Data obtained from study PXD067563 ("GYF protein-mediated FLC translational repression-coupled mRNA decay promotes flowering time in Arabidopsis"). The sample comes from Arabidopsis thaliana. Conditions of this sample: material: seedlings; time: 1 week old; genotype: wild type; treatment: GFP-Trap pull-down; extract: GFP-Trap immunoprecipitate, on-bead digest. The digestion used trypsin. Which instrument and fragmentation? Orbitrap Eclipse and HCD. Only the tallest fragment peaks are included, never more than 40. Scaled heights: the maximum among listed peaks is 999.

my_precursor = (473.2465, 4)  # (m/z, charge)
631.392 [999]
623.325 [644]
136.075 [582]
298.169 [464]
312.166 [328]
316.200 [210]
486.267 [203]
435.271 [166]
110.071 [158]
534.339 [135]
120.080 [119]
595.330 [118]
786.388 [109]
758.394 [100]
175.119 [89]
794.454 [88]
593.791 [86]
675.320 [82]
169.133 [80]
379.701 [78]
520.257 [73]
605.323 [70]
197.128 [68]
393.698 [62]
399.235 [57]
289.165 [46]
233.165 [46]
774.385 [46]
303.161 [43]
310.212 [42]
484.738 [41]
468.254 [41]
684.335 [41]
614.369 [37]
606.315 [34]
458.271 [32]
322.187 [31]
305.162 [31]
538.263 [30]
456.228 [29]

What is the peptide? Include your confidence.
1) YKVDVVFAGHVHAYER - almost certain, 99%

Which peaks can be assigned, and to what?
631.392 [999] n/a
623.325 [644] n/a
136.075 [582] immonium Y
298.169 [464] n/a
312.166 [328] n/a
316.200 [210] n/a
486.267 [203] n/a
435.271 [166] n/a
110.071 [158] immonium H
534.339 [135] n/a
120.080 [119] immonium F
595.330 [118] n/a
786.388 [109] n/a
758.394 [100] n/a
175.119 [89] y1
794.454 [88] n/a
593.791 [86] y10 2+
675.320 [82] y5
169.133 [80] n/a
379.701 [78] n/a
520.257 [73] y9 2+
605.323 [70] b5
197.128 [68] n/a
393.698 [62] n/a
399.235 [57] n/a
289.165 [46] n/a
233.165 [46] n/a
774.385 [46] y6
303.161 [43] n/a
310.212 [42] n/a
484.738 [41] y8 2+
468.254 [41] n/a
684.335 [41] n/a
614.369 [37] n/a
606.315 [34] n/a
458.271 [32] n/a
322.187 [31] n/a
305.162 [31] n/a
538.263 [30] y4
456.228 [29] y7 2+
Likely also present: RLESHYPVLFR (3+, m/z 472.93): y2 at 322.187, b3 at 399.235, y3 at 435.271, b4 at 486.267, y4 at 534.339, b5 at 623.325, y5 at 631.392, b6 at 786.388, y6 at 794.454